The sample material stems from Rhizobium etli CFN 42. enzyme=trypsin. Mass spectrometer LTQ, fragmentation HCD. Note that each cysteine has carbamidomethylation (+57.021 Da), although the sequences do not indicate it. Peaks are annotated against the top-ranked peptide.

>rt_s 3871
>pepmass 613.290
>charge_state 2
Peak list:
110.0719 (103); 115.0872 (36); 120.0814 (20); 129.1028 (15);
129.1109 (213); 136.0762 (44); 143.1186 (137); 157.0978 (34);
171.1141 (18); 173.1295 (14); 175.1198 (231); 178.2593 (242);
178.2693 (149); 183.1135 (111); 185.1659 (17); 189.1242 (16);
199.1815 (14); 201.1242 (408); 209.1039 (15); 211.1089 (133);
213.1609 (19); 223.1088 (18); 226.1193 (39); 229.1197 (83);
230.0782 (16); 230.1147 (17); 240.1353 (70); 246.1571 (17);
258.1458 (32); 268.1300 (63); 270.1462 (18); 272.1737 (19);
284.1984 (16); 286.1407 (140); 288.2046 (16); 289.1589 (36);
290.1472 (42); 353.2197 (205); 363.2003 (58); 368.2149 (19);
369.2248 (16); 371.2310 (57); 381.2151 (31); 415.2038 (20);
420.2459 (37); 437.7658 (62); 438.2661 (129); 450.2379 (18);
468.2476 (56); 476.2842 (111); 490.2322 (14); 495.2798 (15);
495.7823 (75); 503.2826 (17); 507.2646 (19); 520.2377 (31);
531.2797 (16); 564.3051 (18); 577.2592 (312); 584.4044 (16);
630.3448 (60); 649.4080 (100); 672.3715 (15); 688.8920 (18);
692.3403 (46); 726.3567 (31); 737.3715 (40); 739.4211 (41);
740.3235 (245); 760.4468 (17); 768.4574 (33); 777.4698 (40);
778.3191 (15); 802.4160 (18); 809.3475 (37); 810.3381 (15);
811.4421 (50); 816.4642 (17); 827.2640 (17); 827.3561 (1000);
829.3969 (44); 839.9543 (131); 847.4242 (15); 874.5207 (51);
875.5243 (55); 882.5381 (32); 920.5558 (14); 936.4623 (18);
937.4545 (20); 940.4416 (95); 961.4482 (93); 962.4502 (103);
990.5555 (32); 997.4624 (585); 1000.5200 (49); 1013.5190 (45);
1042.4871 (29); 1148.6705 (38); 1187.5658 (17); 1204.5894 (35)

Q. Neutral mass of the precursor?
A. 1224.565 Da = 2 × (m/z − 1.00728).

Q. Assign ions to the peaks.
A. internal VG-CO 129.1028 | imm. Y 136.0762 | internal GI-CO 143.1186 | internal VG 157.0978 | internal GI 171.1141 | y1 175.1198 | a2 201.1242 | b2-H2O 211.1089 | b2 229.1197 | a3 258.1458 | b3-H2O 268.1300 | b3 286.1407 | y2 290.1472 | b4-H2O 381.2151 | b5-H2O 468.2476 | y9-H2O++ 490.2322 | y4 520.2377 | y5 577.2592 | y6 740.3235 | y7-H2O 809.3475 | y7 827.3561 | y8 940.4416 | y9 997.4624

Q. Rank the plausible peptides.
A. EVGISYGTEDR
ID confidence: secure
Lower-ranked matches: none in contention

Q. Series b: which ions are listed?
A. b2 and b3.

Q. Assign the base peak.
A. m/z 827.3561 is labelled y7, which refers to the last 7 residues (SYGTEDR), charge 1+.